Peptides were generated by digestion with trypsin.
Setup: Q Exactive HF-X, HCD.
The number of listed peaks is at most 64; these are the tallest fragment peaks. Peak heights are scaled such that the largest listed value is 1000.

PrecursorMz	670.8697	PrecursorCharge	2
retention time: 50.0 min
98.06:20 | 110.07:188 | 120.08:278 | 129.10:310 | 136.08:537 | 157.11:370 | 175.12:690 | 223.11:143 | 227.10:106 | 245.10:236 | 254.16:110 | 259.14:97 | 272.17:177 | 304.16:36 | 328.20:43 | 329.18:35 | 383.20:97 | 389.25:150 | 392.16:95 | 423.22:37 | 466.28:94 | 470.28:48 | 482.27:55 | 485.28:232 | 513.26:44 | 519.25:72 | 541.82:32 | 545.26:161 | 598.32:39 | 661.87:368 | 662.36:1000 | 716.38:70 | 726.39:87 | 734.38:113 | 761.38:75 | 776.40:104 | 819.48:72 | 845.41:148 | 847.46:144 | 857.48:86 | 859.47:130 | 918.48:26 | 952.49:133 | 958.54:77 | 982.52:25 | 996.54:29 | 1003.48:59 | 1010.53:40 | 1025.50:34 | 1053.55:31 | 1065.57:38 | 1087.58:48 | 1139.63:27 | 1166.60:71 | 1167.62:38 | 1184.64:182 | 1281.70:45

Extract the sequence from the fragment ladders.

The precursor, m/z 670.8697 with charge state 2+, has neutral mass 1339.725 Da.

The y ions, taken from the C-terminus, build up from water plus a proton (19.018):
y1 175.12: +156.10 = R
y3 389.25: +214.13 = a gap that may be L/I + T (this step gives no order)
y? 859.47: +470.22 = a stretch that the mass alone does not identify
y? 958.54: +99.07 = V
y? 1087.58: +129.04 = E
y? 1184.64: +97.06 = P
From: last y ion; to: whole peptide (MH+); difference: 156.09 = R

We read the b series from the N-terminus, starting from a proton (1.007):
b2 254.16: +253.15 = a gap that may be P + R (this step gives no order)
b3 383.20: +129.04 = E
b4 482.27: +99.07 = V
b6 726.39: +244.12 = a gap that may be F + P, or L/I + M (this step gives no order)
b8 952.49: +226.10 = a gap that may be E + P (this step gives no order)
b9 1065.57: +113.08 = L/I
Remaining mass between the last b ion and MH+ - H2O: 257.15 = a gap that may be E + K, or R + T (this step gives no order)

The complement of y 175.12 lies 101.05 from b 1065.57: T

The steps fix RPEV[244.12][226.10]LTR, where a mass stands for residues that they leave open. Leu and Ile weigh the same, so both are written L.

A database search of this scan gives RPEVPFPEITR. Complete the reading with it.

244.12 = PF (calculated 244.121)
226.10 = PE (calculated 226.095)
Peptide mass: 1339.725 Da (calculated).

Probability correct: 0.99
Fragment annotation: imm(F) = 120.08; y1-H2O = 157.11; y1 = 175.12; internal-PE = 227.10; b2 = 254.16; y2-NH3 = 259.14; b3 = 383.20; y3 = 389.25; internal-PEVP = 423.22; b4 = 482.27; y5-NH3 = 598.32; prec-H2O^2 = 661.87; b6 = 726.39; y7 = 859.47; b8 = 952.49; y8 = 958.54; b9 = 1065.57; y9 = 1087.58; y10 = 1184.64